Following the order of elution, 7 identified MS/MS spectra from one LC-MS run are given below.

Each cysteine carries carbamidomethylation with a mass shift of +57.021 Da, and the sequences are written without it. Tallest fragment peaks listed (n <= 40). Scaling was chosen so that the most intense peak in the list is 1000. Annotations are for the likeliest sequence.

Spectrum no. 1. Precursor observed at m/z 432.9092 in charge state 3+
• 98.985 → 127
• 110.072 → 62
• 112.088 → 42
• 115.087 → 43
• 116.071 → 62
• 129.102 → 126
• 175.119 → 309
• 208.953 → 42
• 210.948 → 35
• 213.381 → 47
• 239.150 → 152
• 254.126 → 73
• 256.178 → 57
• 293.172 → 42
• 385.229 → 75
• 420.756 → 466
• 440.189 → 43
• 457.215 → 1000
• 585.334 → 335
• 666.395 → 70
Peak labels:
112.088,imm R-17
175.119,y1
254.126,b2-17
256.178,internal-VR
293.172,y5^2+
420.756,y7^2+
440.189,b4-17
457.215,b4
585.334,y5
Top hit: NRADVRPAIER (fairly confident)
Molecular formula: C53H93N21O17
Monoisotopic mass: 1295.7058 Da
Share of listed intensity explained: 74%
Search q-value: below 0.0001
Measured neutral mass: 1295.706 Da

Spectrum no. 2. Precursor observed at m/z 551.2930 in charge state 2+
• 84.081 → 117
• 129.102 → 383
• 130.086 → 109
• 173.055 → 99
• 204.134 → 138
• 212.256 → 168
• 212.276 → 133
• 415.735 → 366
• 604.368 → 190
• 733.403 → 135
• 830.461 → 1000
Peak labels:
84.081,imm K-17
129.102,y1-18
130.086,y1-17
173.055,b2
415.735,y7^2+
604.368,y5
733.403,y6
830.461,y7
Top hit: GDVPETLKDK (fairly confident)
Molecular formula: C47H80N12O18
Monoisotopic mass: 1100.5714 Da
Share of listed intensity explained: 85%
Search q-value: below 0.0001
Measured neutral mass: 1100.571 Da

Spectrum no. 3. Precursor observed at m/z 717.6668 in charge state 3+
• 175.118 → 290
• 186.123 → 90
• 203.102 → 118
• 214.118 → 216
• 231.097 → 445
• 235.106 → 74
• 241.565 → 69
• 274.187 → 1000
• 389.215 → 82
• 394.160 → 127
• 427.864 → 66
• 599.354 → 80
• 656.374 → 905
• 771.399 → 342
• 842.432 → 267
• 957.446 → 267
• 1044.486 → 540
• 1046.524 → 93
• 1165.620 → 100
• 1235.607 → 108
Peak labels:
175.118,y1
186.123,internal-VN-28
203.102,a2
214.118,internal-VN
231.097,b2
235.106,internal-YA
274.187,y2
389.215,y3
394.160,b3
599.354,y5
656.374,y6
771.399,y7
842.432,y8
957.446,y9
1044.486,y10
Top hit: TEYAASDGVNVSDADGPIDVR (confident)
Molecular formula: C89H139N25O37
Monoisotopic mass: 2149.9764 Da
Share of listed intensity explained: 92%
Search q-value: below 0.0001
Measured neutral mass: 2149.979 Da

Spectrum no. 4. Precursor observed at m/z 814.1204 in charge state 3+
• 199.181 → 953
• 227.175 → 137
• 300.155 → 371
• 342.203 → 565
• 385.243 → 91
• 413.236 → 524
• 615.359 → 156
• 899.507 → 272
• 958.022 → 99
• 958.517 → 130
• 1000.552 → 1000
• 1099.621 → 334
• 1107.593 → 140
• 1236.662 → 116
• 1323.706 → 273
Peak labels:
199.181,a2
227.175,b2
300.155,internal-IDA
342.203,b3
385.243,a4
413.236,b4
615.359,y6
899.507,y10
958.022,y21^2+
958.517,y21^2+ 13C
1000.552,y11
1099.621,y12
1107.593,y24^2+
1236.662,y13
1323.706,y14
Top hit: LIDALGGGVHALSHVTGGGIAANLAR (fairly confident)
Molecular formula: C106H178N34O32
Monoisotopic mass: 2439.3346 Da
Share of listed intensity explained: 100%
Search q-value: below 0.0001
Measured neutral mass: 2439.339 Da

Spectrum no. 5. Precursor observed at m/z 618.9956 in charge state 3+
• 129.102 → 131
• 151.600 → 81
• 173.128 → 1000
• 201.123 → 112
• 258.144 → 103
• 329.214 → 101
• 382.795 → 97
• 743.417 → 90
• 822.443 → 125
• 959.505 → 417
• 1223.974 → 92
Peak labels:
173.128,a2
201.123,b2
258.144,b3
822.443,y7
959.505,y8
Top hit: SLGVEPEAIHTALQSFR (fairly confident)
Molecular formula: C82H131N23O26
Monoisotopic mass: 1853.9636 Da
Share of listed intensity explained: 75%
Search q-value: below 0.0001
Measured neutral mass: 1853.965 Da

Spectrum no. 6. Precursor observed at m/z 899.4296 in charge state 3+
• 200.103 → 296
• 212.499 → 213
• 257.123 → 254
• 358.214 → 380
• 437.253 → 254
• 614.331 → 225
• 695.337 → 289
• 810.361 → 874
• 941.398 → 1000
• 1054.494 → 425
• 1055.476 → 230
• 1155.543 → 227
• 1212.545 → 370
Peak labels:
200.103,b2
257.123,b3
358.214,internal-PIF
437.253,y3
695.337,y5
810.361,y6
941.398,y7
1054.494,y8
1055.476,y18-17^2+
1155.543,y9
1212.545,y10
Top hit: AQGIEAPIFLSQNDGTLMDEEYVR (fairly confident)
Molecular formula: C117H182N30O41S
Monoisotopic mass: 2695.2799 Da
Share of listed intensity explained: 91%
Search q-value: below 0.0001
Measured neutral mass: 2695.267 Da

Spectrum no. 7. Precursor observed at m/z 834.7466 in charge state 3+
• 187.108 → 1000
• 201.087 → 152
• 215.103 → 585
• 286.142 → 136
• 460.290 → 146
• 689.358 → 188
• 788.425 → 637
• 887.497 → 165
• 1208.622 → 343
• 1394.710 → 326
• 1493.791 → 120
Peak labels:
187.108,a2
201.087,internal-AE
215.103,b2
286.142,b3
460.290,y4
689.358,y6
788.425,y7
887.497,y8
1208.622,y11
1394.710,y12
1493.791,y13
Top hit: DVAEADALSHVWGYTVVNDITAR (fairly confident)
Molecular formula: C110H168N30O37
Monoisotopic mass: 2501.2187 Da
Share of listed intensity explained: 100%
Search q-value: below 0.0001
Measured neutral mass: 2501.218 Da

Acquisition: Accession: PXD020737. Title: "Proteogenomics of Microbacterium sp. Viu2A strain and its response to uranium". Sample origin: Microbacterium sp. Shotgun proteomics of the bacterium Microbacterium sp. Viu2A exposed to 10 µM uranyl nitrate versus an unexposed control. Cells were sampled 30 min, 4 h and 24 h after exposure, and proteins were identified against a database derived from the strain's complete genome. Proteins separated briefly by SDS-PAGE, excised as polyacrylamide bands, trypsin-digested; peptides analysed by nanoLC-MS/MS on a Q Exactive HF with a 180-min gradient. Conditions of this sample: strain: Viu2A. The digestion used trypsin. The experiment used Q Exactive HF as its mass spectrometer.